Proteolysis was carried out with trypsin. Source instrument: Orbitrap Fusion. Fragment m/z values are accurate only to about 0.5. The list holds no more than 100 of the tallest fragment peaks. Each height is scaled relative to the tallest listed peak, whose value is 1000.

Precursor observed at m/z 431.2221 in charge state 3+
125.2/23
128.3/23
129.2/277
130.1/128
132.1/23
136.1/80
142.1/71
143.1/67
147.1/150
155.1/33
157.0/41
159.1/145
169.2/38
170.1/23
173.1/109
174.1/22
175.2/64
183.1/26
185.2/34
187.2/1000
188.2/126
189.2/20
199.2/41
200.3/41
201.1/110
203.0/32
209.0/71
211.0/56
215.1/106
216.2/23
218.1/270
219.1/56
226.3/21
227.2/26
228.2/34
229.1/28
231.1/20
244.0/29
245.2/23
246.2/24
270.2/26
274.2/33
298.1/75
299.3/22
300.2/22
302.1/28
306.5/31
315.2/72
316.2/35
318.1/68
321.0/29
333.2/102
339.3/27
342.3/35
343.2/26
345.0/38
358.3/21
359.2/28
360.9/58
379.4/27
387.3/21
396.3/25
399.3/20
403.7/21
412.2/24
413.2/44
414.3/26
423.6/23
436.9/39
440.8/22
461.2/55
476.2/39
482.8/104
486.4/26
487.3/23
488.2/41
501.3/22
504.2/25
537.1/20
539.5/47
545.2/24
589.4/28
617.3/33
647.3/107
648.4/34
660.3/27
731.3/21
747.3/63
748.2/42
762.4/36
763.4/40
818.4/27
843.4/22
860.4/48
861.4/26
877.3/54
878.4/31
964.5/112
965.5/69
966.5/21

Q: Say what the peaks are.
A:
ion	m/z
y1	147.1
y6	660.3
y7	747.3
y8	860.4
b2	187.2
b3	318.1
b5	545.2
y1-H2O	129.2
a2	159.1
y8+i	861.4

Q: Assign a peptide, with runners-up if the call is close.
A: DAMNLSGRRGSK
Posterior probability: 0.90
Close rivals: TILSDDWKDAK (prob. 0.05)